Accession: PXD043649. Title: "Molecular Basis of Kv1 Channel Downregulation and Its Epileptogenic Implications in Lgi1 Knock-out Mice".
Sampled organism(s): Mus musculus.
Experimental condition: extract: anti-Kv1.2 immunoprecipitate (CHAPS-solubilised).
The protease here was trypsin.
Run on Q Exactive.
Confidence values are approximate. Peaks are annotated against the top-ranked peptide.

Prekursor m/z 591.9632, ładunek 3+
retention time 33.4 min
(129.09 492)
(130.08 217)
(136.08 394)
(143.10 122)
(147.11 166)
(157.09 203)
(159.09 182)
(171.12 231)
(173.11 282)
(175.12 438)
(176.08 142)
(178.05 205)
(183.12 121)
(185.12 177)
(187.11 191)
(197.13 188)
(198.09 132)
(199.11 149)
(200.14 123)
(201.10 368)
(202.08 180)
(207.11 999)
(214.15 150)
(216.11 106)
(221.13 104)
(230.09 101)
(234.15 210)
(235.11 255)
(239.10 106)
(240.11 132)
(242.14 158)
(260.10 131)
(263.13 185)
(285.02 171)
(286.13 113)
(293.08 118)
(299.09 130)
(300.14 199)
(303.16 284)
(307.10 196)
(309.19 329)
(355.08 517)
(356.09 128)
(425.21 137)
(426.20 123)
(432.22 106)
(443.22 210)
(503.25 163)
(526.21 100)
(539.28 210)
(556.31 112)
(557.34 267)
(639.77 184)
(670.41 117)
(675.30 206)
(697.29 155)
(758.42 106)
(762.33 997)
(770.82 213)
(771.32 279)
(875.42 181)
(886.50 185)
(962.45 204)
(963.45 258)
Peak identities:
| m/z | ion |
|---|---|
| 175.12 | y1 |
| 425.21 | b4-H2O |
| 432.22 | y3 |
| 443.22 | b4 |
| 503.25 | y4 |
| 539.28 | b5-NH3 |
| 556.31 | b5 |
| 675.30 | y5 |
| 762.33 | y6 |
| 875.42 | y7 |
| 962.45 | y8 |
First choice: QISNLQQSISD(cam)AEQR (90%)
Elemental formula: C71H120N24O29
Calculated mass: 1772.8653 Da
Mass error: +1.4 ppm
Bonds covered: 9 of 14
Protein match: Keratin, type II cytoskeletal 1 (KRT1, P04264)
Order not fixed by the main ion series: Q1-N4, E13-Q14